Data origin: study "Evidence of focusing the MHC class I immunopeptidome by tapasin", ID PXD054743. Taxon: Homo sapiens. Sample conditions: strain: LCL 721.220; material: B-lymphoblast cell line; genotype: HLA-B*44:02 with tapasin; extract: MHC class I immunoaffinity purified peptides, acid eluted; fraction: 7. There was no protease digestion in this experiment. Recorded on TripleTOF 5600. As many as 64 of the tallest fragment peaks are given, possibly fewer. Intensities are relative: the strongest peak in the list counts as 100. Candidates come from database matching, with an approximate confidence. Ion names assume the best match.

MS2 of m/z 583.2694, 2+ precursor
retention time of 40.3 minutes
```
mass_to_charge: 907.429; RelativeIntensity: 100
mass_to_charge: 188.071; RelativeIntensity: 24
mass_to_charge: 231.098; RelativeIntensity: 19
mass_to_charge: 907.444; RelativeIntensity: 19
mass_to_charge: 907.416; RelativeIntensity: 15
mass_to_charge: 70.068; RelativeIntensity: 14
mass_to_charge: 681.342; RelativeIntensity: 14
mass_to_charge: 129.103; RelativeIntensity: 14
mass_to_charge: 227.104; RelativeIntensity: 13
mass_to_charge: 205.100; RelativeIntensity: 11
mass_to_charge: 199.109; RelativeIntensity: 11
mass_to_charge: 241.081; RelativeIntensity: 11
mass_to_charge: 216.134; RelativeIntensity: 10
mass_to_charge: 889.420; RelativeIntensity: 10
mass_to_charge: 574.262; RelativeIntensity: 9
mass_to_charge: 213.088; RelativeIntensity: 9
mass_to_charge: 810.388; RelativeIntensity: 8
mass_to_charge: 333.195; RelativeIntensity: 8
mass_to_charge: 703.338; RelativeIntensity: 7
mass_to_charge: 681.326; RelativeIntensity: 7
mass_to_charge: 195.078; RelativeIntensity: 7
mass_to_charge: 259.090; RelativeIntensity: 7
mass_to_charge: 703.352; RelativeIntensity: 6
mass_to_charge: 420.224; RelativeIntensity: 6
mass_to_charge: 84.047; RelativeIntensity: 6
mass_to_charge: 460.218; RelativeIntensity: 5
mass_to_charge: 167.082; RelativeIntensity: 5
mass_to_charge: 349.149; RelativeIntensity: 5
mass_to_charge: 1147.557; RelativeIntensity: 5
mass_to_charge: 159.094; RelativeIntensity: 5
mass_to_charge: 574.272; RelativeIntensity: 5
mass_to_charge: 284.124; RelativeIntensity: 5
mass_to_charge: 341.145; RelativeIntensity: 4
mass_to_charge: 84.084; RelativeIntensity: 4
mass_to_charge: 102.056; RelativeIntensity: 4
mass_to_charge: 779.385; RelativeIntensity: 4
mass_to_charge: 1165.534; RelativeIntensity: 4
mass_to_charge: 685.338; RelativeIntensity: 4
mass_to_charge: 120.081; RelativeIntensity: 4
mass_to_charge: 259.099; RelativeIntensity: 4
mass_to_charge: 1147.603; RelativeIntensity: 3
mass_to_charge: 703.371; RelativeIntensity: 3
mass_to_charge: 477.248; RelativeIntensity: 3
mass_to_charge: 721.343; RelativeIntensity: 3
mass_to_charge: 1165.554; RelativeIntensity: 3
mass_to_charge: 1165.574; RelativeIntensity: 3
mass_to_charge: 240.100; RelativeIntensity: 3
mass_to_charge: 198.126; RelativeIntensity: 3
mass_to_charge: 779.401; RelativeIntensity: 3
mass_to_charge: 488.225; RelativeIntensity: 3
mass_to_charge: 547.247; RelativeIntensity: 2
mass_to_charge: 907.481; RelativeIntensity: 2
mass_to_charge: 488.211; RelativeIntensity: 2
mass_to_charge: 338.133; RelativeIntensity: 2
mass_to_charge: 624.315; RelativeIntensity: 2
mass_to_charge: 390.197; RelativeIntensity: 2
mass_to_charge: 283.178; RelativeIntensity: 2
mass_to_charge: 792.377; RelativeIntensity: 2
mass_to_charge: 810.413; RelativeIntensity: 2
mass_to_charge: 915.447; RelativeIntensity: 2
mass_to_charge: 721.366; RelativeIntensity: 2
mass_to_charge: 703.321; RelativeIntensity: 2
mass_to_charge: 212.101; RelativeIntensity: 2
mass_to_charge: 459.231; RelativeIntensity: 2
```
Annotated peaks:
y1 +W 205.100
y2 +K 333.195
y3 +S 420.224
y5 +GF 624.315
y6 +G 681.342
y7 +E 810.388
y8 +P 907.429
b2 +EE 259.090
y7-H2O 792.377
y8-H2O 889.420
b2-H2O 241.081
b3-H2O 338.133
a1 102.056
a2 231.098
precursor-H2O^2 574.262
int(SK-H2O) 198.126
int(EP-CO) 199.109
int(SK) 216.134
int(EP) 227.104
int(PEG) 284.124
int(PEGG) 341.145
immonium P 70.068
immonium F 120.081
immonium W 159.094
Proposed peptide: EEPEGGFSKW
Match probability: 98%
Formula: C53H72N12O18
Calculated mass: 1164.5088 Da
Explained intensity: 58%
Backbone bonds with an ion: 7 of 9
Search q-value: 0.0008
Protein: Liprin-beta-2 (PPFIBP2, Q8ND30)
Protein's organism: Homo sapiens
Order not shown by the fragments: G6-F7